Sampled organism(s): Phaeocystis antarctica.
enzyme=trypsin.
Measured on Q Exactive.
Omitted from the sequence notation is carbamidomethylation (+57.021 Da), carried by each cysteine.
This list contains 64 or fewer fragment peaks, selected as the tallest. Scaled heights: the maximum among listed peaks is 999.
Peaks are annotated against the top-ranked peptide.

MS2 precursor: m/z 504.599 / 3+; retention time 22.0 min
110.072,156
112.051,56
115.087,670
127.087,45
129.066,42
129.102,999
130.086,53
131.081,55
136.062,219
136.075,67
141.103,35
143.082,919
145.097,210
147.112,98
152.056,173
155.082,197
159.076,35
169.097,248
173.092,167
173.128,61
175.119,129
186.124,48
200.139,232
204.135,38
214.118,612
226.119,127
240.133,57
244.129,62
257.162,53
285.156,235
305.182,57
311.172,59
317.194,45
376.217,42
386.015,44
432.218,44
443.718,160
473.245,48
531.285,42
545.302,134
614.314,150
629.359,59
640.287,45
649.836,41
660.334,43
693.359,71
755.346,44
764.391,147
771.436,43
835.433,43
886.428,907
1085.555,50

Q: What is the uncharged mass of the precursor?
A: 1510.775 Da, obtained as 3 × (m/z − 1.00728).

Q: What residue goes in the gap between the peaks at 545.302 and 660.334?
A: Difference 115.032, in line with aspartate (D) (residue mass 115.027).

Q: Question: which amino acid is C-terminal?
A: R = arginine.

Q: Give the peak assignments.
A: y(1) +R 175.119; y(4) +EQI 545.302; y(5) +D 660.334; y(7) +PE 886.428; y(7)++ 443.718; y(9) +AK 1085.555; y(11)++ +AA 614.314; y(12)++ +A 649.836; b(2) +AA 143.082; b(3) +A 214.118; b(4) +A 285.156; b(10)-NH3 835.433; a(2) 115.087; a(3) 186.124; a(4) 257.162; internal AK 200.139

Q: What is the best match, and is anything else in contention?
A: AAAAAAAKPEDEQIR
Match confidence: 0.99

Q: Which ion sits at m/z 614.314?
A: The ion y(11)++ gives the peak at m/z 614.314; it corresponds to the last 11 residues (AAAKPEDEQIR), charge 2+.

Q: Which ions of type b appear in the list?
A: b2, b3 and b4.

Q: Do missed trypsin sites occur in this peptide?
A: No, none.